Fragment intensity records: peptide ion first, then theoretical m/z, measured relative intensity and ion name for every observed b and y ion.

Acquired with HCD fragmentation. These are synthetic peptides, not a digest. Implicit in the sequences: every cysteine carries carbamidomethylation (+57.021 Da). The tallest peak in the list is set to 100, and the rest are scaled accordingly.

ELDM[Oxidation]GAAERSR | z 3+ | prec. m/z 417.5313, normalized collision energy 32
175.119 4 y1
209.630 7 y3++
243.134 1 b2
262.151 3 y2
274.151 2 y4++
309.670 14 y5++
345.188 12 y6++
373.699 100 y7++
418.252 2 y3
447.217 31 y8++
504.730 41 y9++
561.272 3 y10++
618.332 1 y5
746.390 2 y7

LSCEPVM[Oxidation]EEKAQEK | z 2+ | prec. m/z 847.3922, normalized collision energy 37
147.113 43 y1
201.123 67 b2
276.155 31 y2
361.154 33 b3
404.214 24 y3
475.251 74 y4
504.737 17 y8++
554.271 19 y9++
587.249 17 b5
602.798 88 y10++
603.346 76 y5
732.389 43 y6
861.431 57 y7
1008.467 67 y8
1204.588 100 y10

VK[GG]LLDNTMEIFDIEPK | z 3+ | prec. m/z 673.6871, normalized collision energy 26
147.113 11 y1
244.166 34 y2
342.214 7 b2
373.208 12 y3
374.697 6 y6++
399.229 2 b6++
431.239 9 y7++
449.753 32 b7++
455.298 2 b3
486.292 14 y4
515.273 6 b8++
561.281 9 y9++
568.382 5 b4
579.795 21 b9++
601.319 31 y5
636.337 7 b10++
683.409 7 b5
748.388 93 y6
767.385 7 b12++
797.452 16 b6
823.927 2 b13++
861.472 57 y7
898.499 57 b7
990.514 100 y8
1029.540 15 b8
1121.555 18 y9
1158.582 34 b9
1271.666 5 b10
1533.762 2 b12

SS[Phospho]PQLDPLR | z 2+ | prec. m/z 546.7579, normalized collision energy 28
175.119 12 y1
255.038 8 b2
288.203 6 y2
385.256 100 y3
419.743 83 y7++
480.149 4 b4
500.283 46 y4
613.367 58 y5
741.425 49 y6
838.478 15 y7

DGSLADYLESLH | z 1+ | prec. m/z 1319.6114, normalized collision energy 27
156.077 36 y1
269.161 10 y2
356.193 58 y3
444.209 16 b5
485.235 62 y4
559.236 40 b6
598.320 61 y5
722.299 70 b7
761.383 100 y6
835.383 68 b8
876.410 45 y7
947.447 28 y8
964.426 64 b9
1051.458 70 b10
1060.531 7 y9
1147.563 9 y10
1164.542 39 b11
1204.584 82 y11

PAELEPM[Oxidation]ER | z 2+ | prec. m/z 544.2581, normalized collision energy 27
169.097 66 b2
175.119 8 y1
274.628 4 y4++
298.140 65 b3
411.224 25 b4
460.213 5 y7++
495.732 4 y8++
540.266 41 b5
548.250 100 y4
677.292 47 y5
790.376 49 y6
919.419 70 y7
990.456 46 y8

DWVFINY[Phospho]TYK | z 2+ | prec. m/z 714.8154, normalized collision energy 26
147.113 2 y1
302.114 87 b2
310.176 2 y2
401.182 33 b3
411.224 3 y3
514.728 3 y7++
548.250 8 b4
564.262 7 y8++
654.253 5 y4
661.334 2 b5
768.296 27 y5
881.380 38 y6
1028.449 100 y7
1127.517 44 y8

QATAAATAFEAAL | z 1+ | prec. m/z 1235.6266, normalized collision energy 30
132.102 3 y1
200.103 7 b2
301.151 24 b3
372.188 64 b4
443.225 100 b5
514.262 69 b6
615.310 57 b7
686.347 38 b8
833.415 21 b9
962.458 28 b10
1033.495 14 b11

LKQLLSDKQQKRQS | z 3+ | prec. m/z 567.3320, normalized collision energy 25
242.186 22 b2
370.245 8 b3
387.714 1 y6++
390.210 2 y3
451.762 15 y7++
483.329 3 b4
509.275 2 y8++
518.305 2 y4
527.816 1 b9++
552.791 11 y9++
596.413 2 b5
609.333 18 y10++
646.363 2 y5
665.875 33 y11++
729.905 100 y12++
774.422 1 y6
793.952 4 y13++
798.472 4 b7

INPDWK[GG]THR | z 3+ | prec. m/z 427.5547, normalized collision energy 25
175.119 4 y1
228.134 12 b2
312.178 2 y2
328.185 5 y4++
413.226 6 y3
421.225 7 y5++
478.738 6 y6++
527.265 100 y7++
584.286 16 y8++
655.363 4 y4
841.443 6 y5
956.470 5 y6

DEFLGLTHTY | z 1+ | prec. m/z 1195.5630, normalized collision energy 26
245.077 3 b2
283.129 2 y2
392.145 10 b3
420.188 84 y3
505.229 6 b4
521.235 65 y4
562.251 13 b5
634.320 13 y5
675.335 13 b6
691.341 46 y6
776.383 23 b7
804.425 21 y7
913.441 61 b8
951.493 24 y8
1014.489 100 b9
1080.536 21 y9

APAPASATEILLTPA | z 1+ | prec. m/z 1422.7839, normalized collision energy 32
169.097 34 b2
240.134 26 b3
337.187 87 b4
495.256 55 b6
566.293 28 b7
667.341 25 b8
796.384 94 b9
909.468 100 b10
1022.552 75 b11